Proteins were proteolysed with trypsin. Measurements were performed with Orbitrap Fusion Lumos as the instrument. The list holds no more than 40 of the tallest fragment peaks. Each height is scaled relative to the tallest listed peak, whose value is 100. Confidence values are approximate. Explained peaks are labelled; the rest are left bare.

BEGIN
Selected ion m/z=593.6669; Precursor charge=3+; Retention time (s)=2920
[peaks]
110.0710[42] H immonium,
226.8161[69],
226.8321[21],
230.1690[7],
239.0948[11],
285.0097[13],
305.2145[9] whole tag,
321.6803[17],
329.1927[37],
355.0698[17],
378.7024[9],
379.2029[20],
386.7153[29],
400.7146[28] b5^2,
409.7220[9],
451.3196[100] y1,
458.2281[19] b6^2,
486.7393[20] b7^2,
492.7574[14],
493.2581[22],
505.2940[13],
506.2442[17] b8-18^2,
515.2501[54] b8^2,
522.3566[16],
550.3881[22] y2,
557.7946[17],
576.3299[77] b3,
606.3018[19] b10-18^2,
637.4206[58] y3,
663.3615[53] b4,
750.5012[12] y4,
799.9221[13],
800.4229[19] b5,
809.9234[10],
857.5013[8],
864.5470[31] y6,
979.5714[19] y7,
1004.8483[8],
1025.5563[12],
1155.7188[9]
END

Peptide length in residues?
12 amino acid residues.

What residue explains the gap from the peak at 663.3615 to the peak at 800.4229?
Spacing 137.0614 -> histidine (H), residue mass 137.0589.

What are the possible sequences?
(+304.21)-VGDSHN(+0.98)GGISVK(+304.21)
ID confidence: 99%